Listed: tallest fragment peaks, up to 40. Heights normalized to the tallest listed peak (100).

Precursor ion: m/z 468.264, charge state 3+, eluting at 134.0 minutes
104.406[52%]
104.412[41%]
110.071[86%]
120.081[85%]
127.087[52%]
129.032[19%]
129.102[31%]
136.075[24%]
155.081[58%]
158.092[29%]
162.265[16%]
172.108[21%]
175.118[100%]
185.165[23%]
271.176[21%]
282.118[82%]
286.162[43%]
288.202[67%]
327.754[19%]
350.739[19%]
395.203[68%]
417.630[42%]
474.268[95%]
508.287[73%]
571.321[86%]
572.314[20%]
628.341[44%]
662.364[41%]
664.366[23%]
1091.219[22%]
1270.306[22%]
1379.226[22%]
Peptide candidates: {"SGHLLPGLGPGELR": "very strong"}
Formula: C62H103N19O18
Theoretical neutral mass: 1401.7728 Da
Intensity explained: 65%
Bond coverage: 9 of 13
Taxon: Bordetella bronchiseptica
Residues the ladder does not order: S1-H3, P6-G7, G11-E12
Assignments:
110.071: immonium H
127.087: int PG-CO
155.081: int PG
158.092: y1-NH3
175.118: y1
271.176: y2-NH3
282.118: b3
286.162: y5 2+
288.202: y2
395.203: b4
474.268: y4
508.287: b5
571.321: y5
628.341: y6
662.364: b7

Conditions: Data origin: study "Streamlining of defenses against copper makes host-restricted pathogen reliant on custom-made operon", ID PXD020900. Species sampled: Bordetella bronchiseptica. Protein digestion was performed with trypsin. MS/MS acquired on Q Exactive.